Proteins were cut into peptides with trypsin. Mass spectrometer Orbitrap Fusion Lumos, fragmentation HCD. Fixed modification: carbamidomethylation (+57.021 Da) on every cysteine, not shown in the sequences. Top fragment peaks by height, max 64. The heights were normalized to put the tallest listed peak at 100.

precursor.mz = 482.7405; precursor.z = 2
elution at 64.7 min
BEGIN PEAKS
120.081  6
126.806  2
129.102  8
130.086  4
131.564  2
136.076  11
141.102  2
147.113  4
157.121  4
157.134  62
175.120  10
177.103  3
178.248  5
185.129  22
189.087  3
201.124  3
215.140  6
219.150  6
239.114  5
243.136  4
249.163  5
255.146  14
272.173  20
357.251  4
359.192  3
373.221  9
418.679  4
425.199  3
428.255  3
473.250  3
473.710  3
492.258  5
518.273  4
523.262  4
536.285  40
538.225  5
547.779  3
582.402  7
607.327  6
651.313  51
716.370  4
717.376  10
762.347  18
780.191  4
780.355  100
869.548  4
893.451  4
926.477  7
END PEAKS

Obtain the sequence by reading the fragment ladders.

From precursor m/z 482.7405 and charge 2+, the neutral mass comes to 963.466 Da.

y series, reading in from the C-terminus, initial value water plus a proton (19.018):
y1 175.120: +156.102 = R
y2 272.173: +97.053 = P
y3 373.221: +101.048 = T
y4 536.285: +163.064 = Y
y5 651.313: +115.028 = D
y6 780.355: +129.042 = E
Taking the last y ion from MH+ leaves 184.12 = possibly A + L/I

Result: [gap 184.12]EDYTPR, incomplete where a mass is shown.

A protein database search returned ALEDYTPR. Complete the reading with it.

- AL: calculated 184.121, observed 184.12
Whole peptide: calculated 963.466 Da, measured 963.466.

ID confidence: 0.99
Interpreted peaks: y(1) (175.120); y(2) (272.173); y(3) (373.221); y(4) (536.285); y(5) (651.313); y(6) (780.355); b(2) (185.129); y(2)-NH3 (255.146); y(4)-H2O (518.273); y(6)-H2O (762.347); a(2) (157.134); internal-LE-CO (215.140); internal-LE (243.136); Y immonium (136.076)